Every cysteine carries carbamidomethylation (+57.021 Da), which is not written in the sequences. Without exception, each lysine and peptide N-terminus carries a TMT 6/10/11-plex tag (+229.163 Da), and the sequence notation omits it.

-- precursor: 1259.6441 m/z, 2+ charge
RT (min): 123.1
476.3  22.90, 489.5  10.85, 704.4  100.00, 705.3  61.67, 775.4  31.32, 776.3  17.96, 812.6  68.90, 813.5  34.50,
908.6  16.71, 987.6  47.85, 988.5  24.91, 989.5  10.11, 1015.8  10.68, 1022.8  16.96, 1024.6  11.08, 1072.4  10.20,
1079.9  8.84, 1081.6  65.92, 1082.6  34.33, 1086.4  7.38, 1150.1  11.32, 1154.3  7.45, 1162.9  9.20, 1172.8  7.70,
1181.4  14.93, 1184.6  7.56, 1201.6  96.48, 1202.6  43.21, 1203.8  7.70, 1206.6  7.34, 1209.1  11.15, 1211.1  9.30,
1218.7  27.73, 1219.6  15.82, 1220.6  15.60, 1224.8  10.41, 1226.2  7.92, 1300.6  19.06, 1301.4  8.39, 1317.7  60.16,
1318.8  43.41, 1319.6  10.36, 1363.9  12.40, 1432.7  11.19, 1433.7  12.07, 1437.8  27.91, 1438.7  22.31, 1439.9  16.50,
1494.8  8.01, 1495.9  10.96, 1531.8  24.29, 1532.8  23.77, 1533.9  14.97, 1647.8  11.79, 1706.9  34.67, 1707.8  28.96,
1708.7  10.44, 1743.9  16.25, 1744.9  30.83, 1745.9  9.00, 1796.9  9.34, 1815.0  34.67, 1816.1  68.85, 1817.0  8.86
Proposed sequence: MDIDAPDVDVHGPDWHLK
Probability correct: 0.99
Modifications: only the fixed ones | Monoisotopic mass: 2517.2728 Da | Mass error: +0.3 ppm | Matched intensity: 70% | Bond coverage: 12 of 17 | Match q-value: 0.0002 | Source protein: Neuroblast differentiation-associated protein AHNAK (AHNAK, Q09666) | Position in protein: 2030-2047 | Species: Homo sapiens | Stretches of unproven order: I3-D4, P6-D7, P13-D14, W15-H16, L17-K18
Fragment annotation: 489.5: y2, 812.6: y4, 1024.6: y6, 1081.6: y7, 1218.7: y8, 1317.7: y9, 1432.7: y10, 1531.8: y11, 1743.9: y13, 1815.0: y14, 1079.9: y17++, 476.3: b2, 704.4: b4, 775.4: b5, 987.6: b7, 1086.4: b8, 1201.6: b9, 1300.6: b10, 1437.8: b11, 1494.8: b12, 1706.9: b14, 1184.6: b9-NH3, 776.3: b5 isotope, 813.5: y4 isotope, 988.5: b7 isotope, 1082.6: y7 isotope, 1202.6: b9 isotope, 1219.6: y8 isotope, 1301.4: b10 isotope, 1318.8: y9 isotope, 1433.7: y10 isotope, 1438.7: b11 isotope, 1532.8: y11 isotope, 1707.8: b14 isotope

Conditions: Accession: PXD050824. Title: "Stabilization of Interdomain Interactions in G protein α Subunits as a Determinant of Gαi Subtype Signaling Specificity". Species of origin: Homo sapiens. Cleavage enzyme: trypsin. MS/MS on Orbitrap Fusion, fragmentation by CID. Expect fragment mass errors of up to 0.5 m/z.